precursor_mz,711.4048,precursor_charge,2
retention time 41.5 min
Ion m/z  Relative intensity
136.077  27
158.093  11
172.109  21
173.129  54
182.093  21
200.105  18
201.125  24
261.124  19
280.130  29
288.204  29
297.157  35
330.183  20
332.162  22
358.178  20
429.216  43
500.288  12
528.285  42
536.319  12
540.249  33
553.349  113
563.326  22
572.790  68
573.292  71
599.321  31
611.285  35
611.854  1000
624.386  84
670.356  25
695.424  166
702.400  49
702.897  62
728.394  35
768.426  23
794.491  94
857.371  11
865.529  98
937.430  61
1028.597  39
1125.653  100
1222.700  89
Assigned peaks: 553.349 y5, 624.386 y6 +A, 695.424 y7 +A, 794.491 y8 +V, 865.529 y9 +A, 1028.597 y10 +Y, 1125.653 y11 +P, 563.326 y11^2, 1222.700 y12 +P, 611.854 y12^2, 200.105 b2 +QA, 297.157 b3 +P, 158.093 y1-NH3, 536.319 y5-NH3, 182.093 b2-H2O, 280.130 b3-NH3, 540.249 b5-NH3, 611.285 b6-NH3, 172.109 a2, 702.400 precursor-H2O^2, 261.124 internal-PY, 332.162 internal-PYA, 358.178 internal-PPY, 429.216 internal-APPY, 528.285 internal-PPYAV, 599.321 internal-PPYAVA, 136.077 imm Y, 702.897 precursor-H2O^2 13C
Peptide candidates:
  QAPPYAVAAPPLAR (0.99)
Modifications: none
Chemical formula: C66H104N18O17
Precursor error: +8.7 ppm
Matched intensity: 84%
Backbone bonds with an ion: 8 of 13
Protein: Cdc42 effector protein 4 (CDC42EP4, Q9H3Q1)
Precursor neutral mass: 1420.795 Da

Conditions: organism=Homo sapiens. How were the ions fragmented? By HCD.